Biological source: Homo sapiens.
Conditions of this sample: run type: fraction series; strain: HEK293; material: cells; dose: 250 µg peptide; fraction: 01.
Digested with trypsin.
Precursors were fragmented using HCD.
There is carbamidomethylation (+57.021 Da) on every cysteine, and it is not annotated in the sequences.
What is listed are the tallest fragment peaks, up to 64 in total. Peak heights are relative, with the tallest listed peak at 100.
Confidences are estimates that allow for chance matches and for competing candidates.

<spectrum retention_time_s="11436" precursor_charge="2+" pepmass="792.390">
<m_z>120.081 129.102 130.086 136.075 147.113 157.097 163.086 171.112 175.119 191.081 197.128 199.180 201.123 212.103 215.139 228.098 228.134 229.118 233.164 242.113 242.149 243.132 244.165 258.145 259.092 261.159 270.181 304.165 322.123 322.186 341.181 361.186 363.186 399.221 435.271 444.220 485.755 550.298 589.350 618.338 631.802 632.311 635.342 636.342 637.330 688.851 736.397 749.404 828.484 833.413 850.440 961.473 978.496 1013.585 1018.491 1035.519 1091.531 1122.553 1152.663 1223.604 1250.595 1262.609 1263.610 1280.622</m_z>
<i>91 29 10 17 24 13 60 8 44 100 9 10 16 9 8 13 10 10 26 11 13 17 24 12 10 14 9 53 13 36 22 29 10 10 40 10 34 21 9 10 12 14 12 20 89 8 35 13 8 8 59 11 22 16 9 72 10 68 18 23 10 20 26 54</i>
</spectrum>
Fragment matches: 175.12 -> y1 +R; 322.19 -> y2 +F; 435.27 -> y3 +I; 550.30 -> y4 +D; 637.33 -> y5 +S; 736.40 -> y6 +V; 850.44 -> y7 +N; 978.50 -> y8 +Q; 1035.52 -> y9 +G; 1122.55 -> y10 +S; 1223.60 -> y11 +T; 1280.62 -> y12 +G; 191.08 -> b1 +[+43.0058]-F; 304.17 -> b2 +L; 361.19 -> b3 +G; 1262.61 -> b12; 833.41 -> y7-NH3; 961.47 -> y8-NH3; 1018.49 -> y9-NH3; 444.22 -> b4-H2O; 163.09 -> a1; 171.11 -> internal LG; 201.12 -> internal DI-CO; 229.12 -> internal DI; 233.16 -> internal IF-CO; 261.16 -> internal IF; 120.08 -> F immonium; 1263.61 -> b12+i
Possible peptides:
1. [+43.0058]-FLGTSGQNVSDIFR [high, 99%]
Modifications: carbamylation on the N-terminus
Chemical formula: C69H106N20O23
Monoisotopic mass: 1582.7740 Da
Intensity explained: 68%
From protein: DNA polymerase delta subunit 2 (POLD2, P49005)
Position in protein: 341-354
Protein's organism: Homo sapiens
Residues whose order the peaks leave open: none